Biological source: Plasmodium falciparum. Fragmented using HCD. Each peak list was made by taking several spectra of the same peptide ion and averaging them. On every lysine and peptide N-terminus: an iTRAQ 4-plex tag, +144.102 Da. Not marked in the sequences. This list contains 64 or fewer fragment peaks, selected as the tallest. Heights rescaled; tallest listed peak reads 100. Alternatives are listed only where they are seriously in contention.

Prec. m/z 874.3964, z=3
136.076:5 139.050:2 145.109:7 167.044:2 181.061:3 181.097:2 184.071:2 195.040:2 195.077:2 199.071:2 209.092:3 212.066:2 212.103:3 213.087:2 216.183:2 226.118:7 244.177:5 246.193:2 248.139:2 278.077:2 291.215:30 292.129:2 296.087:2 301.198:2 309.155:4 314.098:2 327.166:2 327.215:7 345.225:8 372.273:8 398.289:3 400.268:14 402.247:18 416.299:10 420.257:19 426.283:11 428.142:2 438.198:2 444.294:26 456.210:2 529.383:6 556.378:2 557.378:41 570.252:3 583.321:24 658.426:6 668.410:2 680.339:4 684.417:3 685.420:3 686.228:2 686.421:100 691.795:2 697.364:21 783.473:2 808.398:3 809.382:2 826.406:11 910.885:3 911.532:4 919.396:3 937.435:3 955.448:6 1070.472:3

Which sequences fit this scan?
VTVLEPQTENS(ph)EDEENYEK
How sure: 85%
Could also be: VTVLEPQT(ph)ENSEDEENYEK [15%]
Too few site-determining ions to place the modification firmly.

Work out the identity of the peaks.
136.076: Imm-Y
145.109: tag ion
216.183: a1
226.118: int PQ
244.177: b1
291.215: y1
309.155: int PQT-H2O
327.166: int PQT
327.215: b2-H2O
345.225: b2
402.247: y2-H2O
416.299: a3
420.257: y2
426.283: b3-H2O
444.294: b3
456.210: int EPQT
529.383: a4
557.378: b4
570.252: int PQTEN
583.321: y3
658.426: a5
668.410: b5-H2O
680.339: y4-NH3
686.421: b5
691.795: y10-H3PO4^2+
697.364: y4
783.473: b6
808.398: y5-H2O
809.382: y5-NH3
826.406: y5
911.532: b7
919.396: y14-H3PO4^2+
937.435: y6-H2O
955.448: y6
1070.472: y7